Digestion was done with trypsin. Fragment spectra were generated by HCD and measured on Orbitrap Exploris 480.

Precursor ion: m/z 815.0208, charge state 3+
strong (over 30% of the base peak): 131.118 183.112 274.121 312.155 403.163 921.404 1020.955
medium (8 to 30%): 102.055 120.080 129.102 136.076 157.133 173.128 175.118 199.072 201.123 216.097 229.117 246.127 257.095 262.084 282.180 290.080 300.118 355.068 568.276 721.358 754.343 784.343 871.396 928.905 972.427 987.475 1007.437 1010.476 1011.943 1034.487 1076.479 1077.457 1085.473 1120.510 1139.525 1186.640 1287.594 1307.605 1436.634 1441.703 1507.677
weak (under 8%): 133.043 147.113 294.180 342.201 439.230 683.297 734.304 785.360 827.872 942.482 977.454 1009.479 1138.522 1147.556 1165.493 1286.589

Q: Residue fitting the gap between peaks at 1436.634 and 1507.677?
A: Subtraction gives 71.043, which matches the residue mass of alanine (A) (71.037).

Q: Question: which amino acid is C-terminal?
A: It is arginine (R).

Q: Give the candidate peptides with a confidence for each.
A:
* IC(cam)EPSDSFAEC(cam)LIHTDETYR 0.99

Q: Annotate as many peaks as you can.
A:
mz,ion
1020.955,y17++
274.121,b2
921.404,y7
403.163,b3
290.080,internal C(cam)E
784.343,y6
246.127,a2
1085.473,y18++
1076.479,y18-H2O++
1034.487,y8
262.084,internal C(cam)E-CO
120.080,Imm-F
175.118,y1
1436.634,y11
102.055,Imm-E
871.396,y14++
568.276,y4
1307.605,y10
136.076,Imm-Y
1011.943,y17-H2O++
754.343,y12++
972.427,y16++
928.905,y15++
1507.677,y12
300.118,internal PSD
133.043,Imm-C(cam)
683.297,y5
827.872,y13++
439.230,y3
1147.556,y9
1165.493,y19++